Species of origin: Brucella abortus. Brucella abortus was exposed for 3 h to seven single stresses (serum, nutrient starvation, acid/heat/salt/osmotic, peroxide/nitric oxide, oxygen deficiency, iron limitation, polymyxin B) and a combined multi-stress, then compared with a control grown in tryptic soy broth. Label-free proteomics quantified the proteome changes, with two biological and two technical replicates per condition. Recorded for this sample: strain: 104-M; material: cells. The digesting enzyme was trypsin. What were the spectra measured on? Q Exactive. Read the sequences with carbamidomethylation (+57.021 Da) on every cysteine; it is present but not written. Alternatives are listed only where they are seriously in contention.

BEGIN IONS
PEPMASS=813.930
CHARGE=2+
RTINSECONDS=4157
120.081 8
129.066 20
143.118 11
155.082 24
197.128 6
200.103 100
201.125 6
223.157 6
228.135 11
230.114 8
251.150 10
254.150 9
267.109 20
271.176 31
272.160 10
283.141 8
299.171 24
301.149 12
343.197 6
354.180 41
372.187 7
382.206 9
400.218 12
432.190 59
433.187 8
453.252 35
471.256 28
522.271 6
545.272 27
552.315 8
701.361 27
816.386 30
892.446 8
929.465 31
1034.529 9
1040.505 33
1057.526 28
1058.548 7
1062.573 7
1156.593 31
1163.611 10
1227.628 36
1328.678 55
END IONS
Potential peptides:
1) GAAVTAVQIDGVLHEF: 99%
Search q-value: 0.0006 | Protein's organism: Brucella abortus | Cleavage: one end was not made by the enzyme
Labelled peaks: 432.190 (y3), 545.272 (y4), 701.361 (y6), 816.386 (y7), 929.465 (y8), 1057.526 (y9), 1156.593 (y10), 1227.628 (y11), 1328.678 (y12), 129.066 (b2), 200.103 (b3), 299.171 (b4), 400.218 (b5), 471.256 (b6), 1040.505 (y9-17), 382.206 (b5-18), 453.252 (b6-18), 552.315 (b7-18), 271.176 (a4), 201.125 (internal-VT), 228.135 (internal-VQ), 251.150 (internal-LH), 254.150 (internal-AVT-18), 267.109 (internal-HE), 272.160 (internal-AVT), 343.197 (internal-AAVT), 120.081 (F immonium)